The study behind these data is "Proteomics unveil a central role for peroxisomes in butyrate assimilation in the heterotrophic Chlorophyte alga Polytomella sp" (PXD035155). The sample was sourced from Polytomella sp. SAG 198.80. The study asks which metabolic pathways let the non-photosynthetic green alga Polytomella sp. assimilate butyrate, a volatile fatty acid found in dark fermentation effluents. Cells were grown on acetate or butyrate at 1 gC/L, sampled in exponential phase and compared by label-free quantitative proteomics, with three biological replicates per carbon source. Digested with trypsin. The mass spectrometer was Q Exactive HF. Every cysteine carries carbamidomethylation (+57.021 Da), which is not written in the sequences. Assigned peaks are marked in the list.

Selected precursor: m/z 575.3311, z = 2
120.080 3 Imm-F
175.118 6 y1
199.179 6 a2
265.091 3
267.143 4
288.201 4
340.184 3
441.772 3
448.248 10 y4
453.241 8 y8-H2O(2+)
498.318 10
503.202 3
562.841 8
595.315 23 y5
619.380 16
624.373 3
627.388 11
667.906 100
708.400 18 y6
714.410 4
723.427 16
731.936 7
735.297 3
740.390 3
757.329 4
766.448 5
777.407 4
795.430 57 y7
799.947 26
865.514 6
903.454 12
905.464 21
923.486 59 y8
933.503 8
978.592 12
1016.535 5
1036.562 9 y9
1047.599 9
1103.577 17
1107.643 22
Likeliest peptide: LLQSLFSVSR
Confidence in the match: secure
Modifications: none | Share of listed intensity explained: 36% | Cleavages seen: 7 of 9 | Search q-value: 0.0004 | Protein: 3-hydroxyacyl-CoA dehydrogenase (PPAR00522_LOCUS4198, A0A7S0UTE4)